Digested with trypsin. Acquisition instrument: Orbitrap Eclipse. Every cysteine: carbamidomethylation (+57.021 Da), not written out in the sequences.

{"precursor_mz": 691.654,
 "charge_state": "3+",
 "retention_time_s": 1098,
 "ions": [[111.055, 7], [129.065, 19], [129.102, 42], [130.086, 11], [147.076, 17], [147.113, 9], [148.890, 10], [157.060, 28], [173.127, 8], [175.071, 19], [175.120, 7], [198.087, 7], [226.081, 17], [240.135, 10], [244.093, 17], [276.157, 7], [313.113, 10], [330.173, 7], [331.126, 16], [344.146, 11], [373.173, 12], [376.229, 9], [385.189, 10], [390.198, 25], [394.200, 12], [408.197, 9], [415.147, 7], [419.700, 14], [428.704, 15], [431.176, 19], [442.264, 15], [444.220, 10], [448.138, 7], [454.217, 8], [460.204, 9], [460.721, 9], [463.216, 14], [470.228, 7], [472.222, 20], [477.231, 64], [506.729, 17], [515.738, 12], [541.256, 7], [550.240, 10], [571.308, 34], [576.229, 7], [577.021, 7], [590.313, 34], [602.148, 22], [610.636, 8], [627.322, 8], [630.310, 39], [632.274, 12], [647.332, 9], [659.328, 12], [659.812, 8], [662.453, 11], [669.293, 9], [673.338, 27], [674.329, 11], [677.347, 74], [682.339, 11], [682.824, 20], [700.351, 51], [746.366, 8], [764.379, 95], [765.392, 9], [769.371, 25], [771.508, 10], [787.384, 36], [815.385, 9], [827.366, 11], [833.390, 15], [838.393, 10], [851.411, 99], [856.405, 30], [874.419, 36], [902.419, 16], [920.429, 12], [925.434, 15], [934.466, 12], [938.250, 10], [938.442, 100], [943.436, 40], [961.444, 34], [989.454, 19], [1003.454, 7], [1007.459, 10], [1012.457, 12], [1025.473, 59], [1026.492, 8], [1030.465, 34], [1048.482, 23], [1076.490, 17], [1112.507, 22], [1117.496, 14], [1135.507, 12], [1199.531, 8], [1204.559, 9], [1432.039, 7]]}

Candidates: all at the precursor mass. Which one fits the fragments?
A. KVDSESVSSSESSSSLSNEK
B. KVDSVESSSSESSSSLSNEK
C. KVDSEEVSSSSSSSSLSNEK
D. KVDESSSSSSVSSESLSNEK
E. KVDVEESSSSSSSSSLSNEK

E, KVDVEESSSSSSSSSLSNEK.

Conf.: very strong
Peaks accounted for:
938.442 → y9
851.411 → y8
764.379 → y7
677.347 → y6
477.231 → y4
1025.473 → y10
700.351 → b6
129.102 → y1-H2O
943.436 → b9-H2O
874.419 → b8
787.384 → b7
961.444 → b9
1030.465 → b10-H2O
590.313 → y5
571.308 → b5
856.405 → b8-H2O
157.060 → int. SS-H2O
769.371 → b7-H2O
390.198 → y3
1048.482 → b10
1112.507 → y11
472.222 → b9-H2O++
175.071 → int. SS
147.076 → int. SS-CO
226.081 → int. NE-H2O
244.093 → int. NE
331.126 → int. SNE
428.704 → b8-H2O++
442.264 → b4
1117.496 → b11-H2O
515.738 → b10-H2O++
920.429 → y9-H2O
659.328 → y6-H2O
373.173 → y3-NH3
394.200 → b7++
1135.507 → b11
130.086 → y1-NH3
682.339 → b6-H2O
344.146 → int. DVE
313.113 → int. SNE-H2O
1007.459 → y10-H2O
385.189 → b7-H2O++
147.113 → y1
460.204 → y4-NH3
460.721 → y9-H2O++
746.366 → y7-H2O
1199.531 → y12
276.157 → y2
330.173 → y6-H2O++